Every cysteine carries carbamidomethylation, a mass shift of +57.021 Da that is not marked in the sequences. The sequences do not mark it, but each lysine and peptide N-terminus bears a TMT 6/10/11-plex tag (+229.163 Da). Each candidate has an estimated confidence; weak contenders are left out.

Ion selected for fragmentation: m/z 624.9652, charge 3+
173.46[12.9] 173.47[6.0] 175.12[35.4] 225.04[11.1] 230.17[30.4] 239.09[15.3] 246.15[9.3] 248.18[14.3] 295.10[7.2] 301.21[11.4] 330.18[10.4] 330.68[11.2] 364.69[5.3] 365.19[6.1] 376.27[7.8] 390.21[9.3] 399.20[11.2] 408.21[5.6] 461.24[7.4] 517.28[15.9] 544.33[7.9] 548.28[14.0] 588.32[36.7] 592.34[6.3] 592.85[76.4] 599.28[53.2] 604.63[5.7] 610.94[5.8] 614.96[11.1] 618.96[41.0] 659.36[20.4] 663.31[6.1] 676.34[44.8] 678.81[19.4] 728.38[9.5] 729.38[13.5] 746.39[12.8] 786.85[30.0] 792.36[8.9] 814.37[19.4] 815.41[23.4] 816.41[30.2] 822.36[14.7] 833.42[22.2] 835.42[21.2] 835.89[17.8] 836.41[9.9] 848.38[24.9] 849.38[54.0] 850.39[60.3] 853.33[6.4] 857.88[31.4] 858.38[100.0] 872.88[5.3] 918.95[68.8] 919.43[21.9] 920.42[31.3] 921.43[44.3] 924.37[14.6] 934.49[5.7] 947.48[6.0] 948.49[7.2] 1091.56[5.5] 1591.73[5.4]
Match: unknown
Precursor neutral mass: 1871.874 Da

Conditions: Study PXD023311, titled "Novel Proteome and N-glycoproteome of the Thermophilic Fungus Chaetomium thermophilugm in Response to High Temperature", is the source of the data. Taxonomy: Thermochaetoides thermophila. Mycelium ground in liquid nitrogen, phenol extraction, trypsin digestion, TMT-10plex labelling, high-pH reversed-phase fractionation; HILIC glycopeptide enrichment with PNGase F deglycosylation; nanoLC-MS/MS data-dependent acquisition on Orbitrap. Conditions of this sample: strain: CGMCC 3.17990; material: mycelium; medium: CCM medium; time: 3 days growth; temperature: 30, 50 and 55 °C mixed in one TMT set; fraction: 6. The proteins had been digested by trypsin. The mass spectrometer used was Q Exactive Plus, with HCD as the fragmentation method.